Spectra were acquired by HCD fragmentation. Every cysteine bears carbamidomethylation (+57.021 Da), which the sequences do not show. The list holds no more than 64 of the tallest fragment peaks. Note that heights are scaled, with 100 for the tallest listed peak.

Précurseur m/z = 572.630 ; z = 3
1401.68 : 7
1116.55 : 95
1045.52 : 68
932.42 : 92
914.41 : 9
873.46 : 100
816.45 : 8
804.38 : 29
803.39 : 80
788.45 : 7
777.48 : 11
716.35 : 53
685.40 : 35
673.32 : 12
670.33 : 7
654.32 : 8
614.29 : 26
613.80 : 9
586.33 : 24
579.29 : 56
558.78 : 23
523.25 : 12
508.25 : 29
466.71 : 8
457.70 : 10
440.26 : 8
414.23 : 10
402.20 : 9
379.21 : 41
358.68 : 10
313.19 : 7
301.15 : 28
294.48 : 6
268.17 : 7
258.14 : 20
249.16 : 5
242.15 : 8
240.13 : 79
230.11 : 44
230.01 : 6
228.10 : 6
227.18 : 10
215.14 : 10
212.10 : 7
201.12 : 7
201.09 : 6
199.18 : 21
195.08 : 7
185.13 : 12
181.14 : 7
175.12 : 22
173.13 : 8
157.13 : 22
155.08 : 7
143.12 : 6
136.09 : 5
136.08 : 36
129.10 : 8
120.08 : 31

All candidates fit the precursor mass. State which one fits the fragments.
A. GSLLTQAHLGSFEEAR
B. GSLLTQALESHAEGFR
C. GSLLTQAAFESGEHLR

GSLLTQALESHAEGFR, choice B. Series b and y, matched ions: 7 for A, 16 for B and 7 for C.

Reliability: 99%
Matched peaks: {"imm(F)": 120.08, "int. AL-CO": 157.13, "int. SL-CO": 173.13, "y1": 175.12, "int. AL": 185.13, "int. LL-CO": 199.18, "int. AE": 201.09, "int. SL": 201.12, "int. TQ-H2O": 212.10, "int. LT": 215.14, "int. LL": 227.18, "int. TQ": 230.11, "b3-H2O": 240.13, "b3": 258.14, "int. TQA": 301.15, "int. QAL": 313.19, "y6^2": 358.68, "y3": 379.21, "y7^2": 402.20, "int. LTQA": 414.23, "y8-H2O^2": 457.70, "y8^2": 466.71, "y4": 508.25, "y9^2": 523.25, "y10^2": 558.78, "y5": 579.29, "y11-H2O^2": 613.80, "y11-NH3^2": 614.29, "y12^2": 673.32, "y6": 716.35, "y7": 803.39, "y8-H2O": 914.41, "y8": 932.42, "y9": 1045.52, "y10": 1116.55}